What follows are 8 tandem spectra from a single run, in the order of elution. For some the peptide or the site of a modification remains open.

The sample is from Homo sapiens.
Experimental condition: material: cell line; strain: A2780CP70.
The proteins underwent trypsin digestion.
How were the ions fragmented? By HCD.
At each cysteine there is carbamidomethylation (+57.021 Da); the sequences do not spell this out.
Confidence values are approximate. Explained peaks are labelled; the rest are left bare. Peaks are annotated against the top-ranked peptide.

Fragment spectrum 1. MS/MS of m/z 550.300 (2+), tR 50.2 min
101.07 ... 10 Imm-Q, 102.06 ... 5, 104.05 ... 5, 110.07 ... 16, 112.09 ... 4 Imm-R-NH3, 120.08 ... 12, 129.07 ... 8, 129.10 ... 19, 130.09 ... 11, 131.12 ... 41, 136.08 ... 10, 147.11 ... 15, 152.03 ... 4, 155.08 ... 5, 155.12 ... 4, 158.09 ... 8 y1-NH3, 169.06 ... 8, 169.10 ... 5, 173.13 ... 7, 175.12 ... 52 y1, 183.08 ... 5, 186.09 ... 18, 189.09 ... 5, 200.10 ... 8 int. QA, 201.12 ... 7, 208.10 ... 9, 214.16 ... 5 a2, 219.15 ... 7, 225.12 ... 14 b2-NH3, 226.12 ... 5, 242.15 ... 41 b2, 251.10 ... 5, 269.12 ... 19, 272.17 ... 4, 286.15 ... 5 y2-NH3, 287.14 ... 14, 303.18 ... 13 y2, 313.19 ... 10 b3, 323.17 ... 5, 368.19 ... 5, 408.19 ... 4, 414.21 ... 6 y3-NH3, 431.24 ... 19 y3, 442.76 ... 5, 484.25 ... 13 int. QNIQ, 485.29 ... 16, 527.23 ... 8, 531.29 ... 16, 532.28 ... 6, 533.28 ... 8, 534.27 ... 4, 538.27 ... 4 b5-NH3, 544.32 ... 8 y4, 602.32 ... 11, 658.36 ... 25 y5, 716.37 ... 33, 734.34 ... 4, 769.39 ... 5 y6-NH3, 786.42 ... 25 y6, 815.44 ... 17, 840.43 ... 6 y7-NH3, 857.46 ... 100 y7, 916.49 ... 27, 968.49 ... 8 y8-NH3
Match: LQAQNIQQR isolated at M+1, probability 0.90
Theoretical neutral mass: 1097.5942 Da
Bonds covered: 7 of 8
Taxon: Homo sapiens
Neutral mass: 1098.585 Da (M+1 peak)

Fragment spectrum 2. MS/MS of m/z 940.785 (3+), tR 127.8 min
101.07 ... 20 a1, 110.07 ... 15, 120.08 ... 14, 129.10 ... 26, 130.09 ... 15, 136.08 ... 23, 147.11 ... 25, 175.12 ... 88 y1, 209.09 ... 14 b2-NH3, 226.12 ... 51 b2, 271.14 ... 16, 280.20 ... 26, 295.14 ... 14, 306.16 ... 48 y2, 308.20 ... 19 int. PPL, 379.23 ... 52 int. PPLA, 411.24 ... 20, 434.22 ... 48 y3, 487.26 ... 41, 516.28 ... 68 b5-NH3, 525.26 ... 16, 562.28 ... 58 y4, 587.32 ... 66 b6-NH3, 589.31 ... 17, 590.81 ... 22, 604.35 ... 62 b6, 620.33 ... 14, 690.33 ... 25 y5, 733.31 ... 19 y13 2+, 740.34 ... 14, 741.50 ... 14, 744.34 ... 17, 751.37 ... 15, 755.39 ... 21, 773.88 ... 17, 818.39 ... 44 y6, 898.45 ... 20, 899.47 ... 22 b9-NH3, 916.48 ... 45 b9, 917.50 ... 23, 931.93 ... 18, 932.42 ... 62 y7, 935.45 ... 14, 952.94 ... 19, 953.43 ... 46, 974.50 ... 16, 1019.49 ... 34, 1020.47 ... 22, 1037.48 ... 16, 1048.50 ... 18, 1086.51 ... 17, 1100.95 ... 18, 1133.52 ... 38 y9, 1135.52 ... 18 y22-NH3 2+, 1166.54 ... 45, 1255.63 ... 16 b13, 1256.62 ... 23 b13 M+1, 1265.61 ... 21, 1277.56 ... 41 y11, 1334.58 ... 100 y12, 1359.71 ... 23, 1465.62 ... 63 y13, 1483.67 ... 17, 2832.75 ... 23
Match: QPPPLAPQSPQGGVMGGSNSNQQQQMR isolated at M+1, probability 0.90
Theoretical neutral mass: 2818.3239 Da
Bonds covered: 15 of 26
Taxon: Homo sapiens
Neutral mass: 2819.333 Da (M+1 peak)

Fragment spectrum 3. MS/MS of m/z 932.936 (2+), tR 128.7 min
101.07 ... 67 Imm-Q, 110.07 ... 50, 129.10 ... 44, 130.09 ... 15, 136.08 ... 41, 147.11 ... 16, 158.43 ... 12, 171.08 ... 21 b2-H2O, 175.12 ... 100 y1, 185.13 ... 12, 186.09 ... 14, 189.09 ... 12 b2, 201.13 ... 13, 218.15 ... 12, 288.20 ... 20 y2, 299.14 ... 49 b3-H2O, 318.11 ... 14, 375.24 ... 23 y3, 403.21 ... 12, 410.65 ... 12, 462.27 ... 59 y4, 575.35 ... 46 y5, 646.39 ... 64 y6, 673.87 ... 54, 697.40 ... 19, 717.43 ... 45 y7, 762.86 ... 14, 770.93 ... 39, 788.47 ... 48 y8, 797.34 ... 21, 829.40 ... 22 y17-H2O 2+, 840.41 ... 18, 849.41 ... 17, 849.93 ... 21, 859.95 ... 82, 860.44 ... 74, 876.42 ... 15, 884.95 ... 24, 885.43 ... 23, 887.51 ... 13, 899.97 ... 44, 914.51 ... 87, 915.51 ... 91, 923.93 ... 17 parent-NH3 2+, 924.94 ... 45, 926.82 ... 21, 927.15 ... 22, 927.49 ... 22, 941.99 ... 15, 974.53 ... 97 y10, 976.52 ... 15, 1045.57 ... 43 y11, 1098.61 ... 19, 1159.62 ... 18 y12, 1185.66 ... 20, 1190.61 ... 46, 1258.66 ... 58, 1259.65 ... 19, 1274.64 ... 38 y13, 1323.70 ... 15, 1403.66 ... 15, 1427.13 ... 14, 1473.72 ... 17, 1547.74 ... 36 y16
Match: STQGSEDNAGEAAALSSLR isolated at M+1, probability 0.90
Theoretical neutral mass: 1862.8606 Da
Bonds covered: 14 of 18
Taxon: Homo sapiens
Neutral mass: 1863.857 Da (M+1 peak)

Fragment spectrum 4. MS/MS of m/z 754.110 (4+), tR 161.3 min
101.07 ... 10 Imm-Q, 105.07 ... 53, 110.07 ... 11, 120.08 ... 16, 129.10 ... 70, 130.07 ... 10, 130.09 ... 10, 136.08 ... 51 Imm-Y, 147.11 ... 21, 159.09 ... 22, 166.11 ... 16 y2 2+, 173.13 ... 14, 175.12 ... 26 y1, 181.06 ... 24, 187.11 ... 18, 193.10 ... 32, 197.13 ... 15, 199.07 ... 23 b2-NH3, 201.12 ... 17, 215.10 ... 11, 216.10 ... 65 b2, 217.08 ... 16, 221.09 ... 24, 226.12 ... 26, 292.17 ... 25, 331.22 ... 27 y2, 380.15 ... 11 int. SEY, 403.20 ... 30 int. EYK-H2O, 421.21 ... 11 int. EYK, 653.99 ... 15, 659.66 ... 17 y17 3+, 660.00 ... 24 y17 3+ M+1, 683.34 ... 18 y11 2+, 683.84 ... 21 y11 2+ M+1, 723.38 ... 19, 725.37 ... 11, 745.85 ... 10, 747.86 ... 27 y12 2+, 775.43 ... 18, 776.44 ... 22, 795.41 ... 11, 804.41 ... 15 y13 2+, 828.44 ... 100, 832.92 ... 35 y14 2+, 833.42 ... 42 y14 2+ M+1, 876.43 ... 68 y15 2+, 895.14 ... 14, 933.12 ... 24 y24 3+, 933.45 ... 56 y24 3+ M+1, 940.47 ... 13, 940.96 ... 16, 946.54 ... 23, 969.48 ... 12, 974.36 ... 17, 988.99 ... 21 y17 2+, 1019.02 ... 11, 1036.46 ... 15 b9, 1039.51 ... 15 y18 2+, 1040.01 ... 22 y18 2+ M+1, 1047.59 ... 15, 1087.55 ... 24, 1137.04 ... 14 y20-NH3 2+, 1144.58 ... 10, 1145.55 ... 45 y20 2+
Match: SQSEYKPDTPQSGLEYSGIQELEDRR isolated at M+1, probability 0.90
Theoretical neutral mass: 3011.4108 Da
Bonds covered: 11 of 25
Taxon: Homo sapiens
Neutral mass: 3012.411 Da (M+1 peak)

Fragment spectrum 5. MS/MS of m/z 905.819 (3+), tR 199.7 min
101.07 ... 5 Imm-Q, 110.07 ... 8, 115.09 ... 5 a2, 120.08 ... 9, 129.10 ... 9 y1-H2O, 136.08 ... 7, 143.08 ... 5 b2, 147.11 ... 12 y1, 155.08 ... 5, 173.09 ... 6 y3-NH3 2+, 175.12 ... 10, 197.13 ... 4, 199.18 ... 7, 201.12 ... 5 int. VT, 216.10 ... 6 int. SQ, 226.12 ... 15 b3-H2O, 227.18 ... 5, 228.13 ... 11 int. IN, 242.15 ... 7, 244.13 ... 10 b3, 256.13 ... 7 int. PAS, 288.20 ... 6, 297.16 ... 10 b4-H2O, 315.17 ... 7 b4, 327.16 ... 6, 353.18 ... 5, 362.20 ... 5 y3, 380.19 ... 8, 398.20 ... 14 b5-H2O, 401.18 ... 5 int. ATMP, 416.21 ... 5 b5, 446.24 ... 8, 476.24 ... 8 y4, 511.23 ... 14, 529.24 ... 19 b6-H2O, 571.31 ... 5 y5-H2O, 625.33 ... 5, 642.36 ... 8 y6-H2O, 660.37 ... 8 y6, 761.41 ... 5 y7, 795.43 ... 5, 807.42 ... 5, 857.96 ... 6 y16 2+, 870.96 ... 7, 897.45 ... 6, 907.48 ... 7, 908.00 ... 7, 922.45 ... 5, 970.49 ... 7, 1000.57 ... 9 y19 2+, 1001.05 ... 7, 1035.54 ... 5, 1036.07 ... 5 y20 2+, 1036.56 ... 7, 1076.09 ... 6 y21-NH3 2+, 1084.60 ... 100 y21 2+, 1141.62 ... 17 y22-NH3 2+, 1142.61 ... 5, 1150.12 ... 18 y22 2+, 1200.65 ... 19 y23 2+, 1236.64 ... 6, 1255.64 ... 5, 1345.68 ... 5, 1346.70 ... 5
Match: AATATMPASVVGQRPTIAMVTAINSQK isolated at M+1, probability 0.90
Theoretical neutral mass: 2713.4255 Da
Bonds covered: 13 of 26
Taxon: Homo sapiens
Neutral mass: 2714.435 Da (M+1 peak)

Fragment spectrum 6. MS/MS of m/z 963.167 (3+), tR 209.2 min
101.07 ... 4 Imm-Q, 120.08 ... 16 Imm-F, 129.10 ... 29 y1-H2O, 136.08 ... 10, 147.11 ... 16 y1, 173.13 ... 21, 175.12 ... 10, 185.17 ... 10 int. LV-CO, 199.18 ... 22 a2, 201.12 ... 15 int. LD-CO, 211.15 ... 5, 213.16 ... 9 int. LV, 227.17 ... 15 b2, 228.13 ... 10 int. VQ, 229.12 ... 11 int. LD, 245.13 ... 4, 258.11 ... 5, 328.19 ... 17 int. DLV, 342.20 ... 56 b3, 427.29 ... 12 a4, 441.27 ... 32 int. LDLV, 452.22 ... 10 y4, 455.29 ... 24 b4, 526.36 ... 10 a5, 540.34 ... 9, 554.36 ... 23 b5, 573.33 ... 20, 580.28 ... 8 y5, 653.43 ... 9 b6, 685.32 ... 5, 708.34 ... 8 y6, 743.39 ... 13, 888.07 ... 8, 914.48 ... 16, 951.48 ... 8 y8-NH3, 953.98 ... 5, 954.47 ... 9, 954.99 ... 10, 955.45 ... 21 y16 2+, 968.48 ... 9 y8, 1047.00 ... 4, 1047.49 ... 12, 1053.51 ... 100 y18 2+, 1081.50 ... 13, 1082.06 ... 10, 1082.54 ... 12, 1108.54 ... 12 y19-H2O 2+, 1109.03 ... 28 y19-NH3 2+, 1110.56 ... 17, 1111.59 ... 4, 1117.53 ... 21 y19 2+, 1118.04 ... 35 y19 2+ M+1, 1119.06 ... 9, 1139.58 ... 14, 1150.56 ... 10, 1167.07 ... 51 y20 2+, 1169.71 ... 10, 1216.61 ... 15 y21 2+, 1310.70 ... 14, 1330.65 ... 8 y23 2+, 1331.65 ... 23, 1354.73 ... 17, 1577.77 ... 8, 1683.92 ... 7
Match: LLDLVVQPVPRPSQCSEFIQQSSMK isolated at M+1, probability 0.90
Theoretical neutral mass: 2885.4779 Da
Bonds covered: 12 of 24
Taxon: Homo sapiens
Neutral mass: 2886.479 Da (M+1 peak)

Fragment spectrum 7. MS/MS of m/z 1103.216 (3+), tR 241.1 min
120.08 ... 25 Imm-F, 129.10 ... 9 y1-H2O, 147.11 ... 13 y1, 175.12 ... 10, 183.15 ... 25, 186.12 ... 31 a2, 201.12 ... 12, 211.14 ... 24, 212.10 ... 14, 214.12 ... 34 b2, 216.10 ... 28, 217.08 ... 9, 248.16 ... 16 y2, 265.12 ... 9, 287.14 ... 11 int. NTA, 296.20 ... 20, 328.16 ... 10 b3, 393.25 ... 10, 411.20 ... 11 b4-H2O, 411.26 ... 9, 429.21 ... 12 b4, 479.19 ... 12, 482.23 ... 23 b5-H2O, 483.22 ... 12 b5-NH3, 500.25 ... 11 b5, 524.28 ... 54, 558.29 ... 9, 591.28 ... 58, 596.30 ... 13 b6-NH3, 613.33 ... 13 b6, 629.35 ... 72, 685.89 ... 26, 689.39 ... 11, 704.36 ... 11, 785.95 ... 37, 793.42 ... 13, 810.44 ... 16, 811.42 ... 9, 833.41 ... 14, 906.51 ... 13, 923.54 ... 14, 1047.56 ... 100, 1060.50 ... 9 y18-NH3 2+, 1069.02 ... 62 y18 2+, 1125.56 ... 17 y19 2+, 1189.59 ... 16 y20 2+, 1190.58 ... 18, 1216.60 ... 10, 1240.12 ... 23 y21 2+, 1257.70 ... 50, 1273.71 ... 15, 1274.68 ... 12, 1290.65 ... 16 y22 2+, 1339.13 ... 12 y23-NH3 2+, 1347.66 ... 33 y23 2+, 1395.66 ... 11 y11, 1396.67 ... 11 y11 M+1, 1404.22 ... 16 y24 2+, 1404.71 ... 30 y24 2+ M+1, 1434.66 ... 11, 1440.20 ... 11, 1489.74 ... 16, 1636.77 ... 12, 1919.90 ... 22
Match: NVNTALNTTQIPSSIEDIFNDDRCINITK isolated at M+1, probability 0.90
Theoretical neutral mass: 3305.6198 Da
Bonds covered: 13 of 28
Taxon: Homo sapiens
Neutral mass: 3306.626 Da (M+1 peak)

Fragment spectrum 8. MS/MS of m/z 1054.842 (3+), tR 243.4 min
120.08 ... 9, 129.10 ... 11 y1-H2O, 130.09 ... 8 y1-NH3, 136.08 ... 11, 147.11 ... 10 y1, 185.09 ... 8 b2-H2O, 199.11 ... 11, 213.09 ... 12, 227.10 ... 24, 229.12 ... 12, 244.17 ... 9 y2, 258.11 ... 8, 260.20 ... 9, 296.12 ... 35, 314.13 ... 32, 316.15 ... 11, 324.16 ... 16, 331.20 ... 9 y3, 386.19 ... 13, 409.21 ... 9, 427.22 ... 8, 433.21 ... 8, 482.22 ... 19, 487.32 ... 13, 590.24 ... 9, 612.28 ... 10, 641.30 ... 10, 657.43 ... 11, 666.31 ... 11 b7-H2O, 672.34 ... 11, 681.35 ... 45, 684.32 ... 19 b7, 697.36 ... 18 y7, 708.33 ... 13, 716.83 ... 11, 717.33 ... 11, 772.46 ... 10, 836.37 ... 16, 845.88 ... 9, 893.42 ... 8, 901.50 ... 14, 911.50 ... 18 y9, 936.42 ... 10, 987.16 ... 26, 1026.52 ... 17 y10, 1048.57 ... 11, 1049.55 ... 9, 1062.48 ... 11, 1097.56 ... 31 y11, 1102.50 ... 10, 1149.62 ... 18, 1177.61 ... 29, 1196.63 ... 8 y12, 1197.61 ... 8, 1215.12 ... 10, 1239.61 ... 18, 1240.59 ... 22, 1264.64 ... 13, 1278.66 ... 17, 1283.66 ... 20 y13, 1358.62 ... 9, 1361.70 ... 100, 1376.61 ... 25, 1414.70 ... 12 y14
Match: TTPPESAPQN(deam)GPSPMAALMSVADTLGTAHSPK, probability 0.55 / TTPPESAPQNGPSPMAALMSVADTLGTAHSPK isolated at M+1, probability 0.30 / TTPPESAPQ(deam)NGPSPMAALMSVADTLGTAHSPK, probability 0.05
Taxon: Homo sapiens
Neutral mass: 3161.504 Da